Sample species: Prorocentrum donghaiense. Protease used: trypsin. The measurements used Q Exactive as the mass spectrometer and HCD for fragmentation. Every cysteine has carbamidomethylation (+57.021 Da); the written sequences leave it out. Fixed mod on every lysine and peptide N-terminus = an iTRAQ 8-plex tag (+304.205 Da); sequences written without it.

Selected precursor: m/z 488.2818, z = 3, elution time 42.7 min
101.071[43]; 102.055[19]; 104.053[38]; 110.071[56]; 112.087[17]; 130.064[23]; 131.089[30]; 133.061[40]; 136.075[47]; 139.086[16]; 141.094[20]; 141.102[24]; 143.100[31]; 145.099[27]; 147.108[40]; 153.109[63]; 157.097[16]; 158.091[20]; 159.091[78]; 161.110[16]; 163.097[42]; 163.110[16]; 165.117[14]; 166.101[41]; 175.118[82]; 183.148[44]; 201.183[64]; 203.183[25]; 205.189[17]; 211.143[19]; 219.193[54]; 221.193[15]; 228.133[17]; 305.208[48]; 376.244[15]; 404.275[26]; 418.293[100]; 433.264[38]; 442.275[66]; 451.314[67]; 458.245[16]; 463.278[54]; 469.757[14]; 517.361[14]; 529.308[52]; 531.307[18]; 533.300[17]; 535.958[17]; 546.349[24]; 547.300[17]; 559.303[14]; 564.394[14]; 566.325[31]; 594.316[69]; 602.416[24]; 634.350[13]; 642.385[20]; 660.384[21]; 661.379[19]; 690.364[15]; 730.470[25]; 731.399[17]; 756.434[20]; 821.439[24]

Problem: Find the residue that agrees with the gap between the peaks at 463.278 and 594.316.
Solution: Gap of 131.038 observed, consistent with residue mass 131.040 for methionine (M).

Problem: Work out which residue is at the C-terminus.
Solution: Arginine (R).

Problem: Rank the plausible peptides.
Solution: TGMINISPIGR
Estimated probability: 0.99

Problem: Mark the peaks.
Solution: 175.118: y(1), 442.275: y(4), 529.308: y(5), 642.385: y(6), 756.434: y(7), 463.278: b(2), 594.316: b(3), 821.439: b(5), 158.091: y(1)-NH3, 566.325: a(3), 104.053: imm. M, 112.087: imm. R-NH3, 305.208: intact tag

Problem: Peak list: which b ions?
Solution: b2, b3 and b5.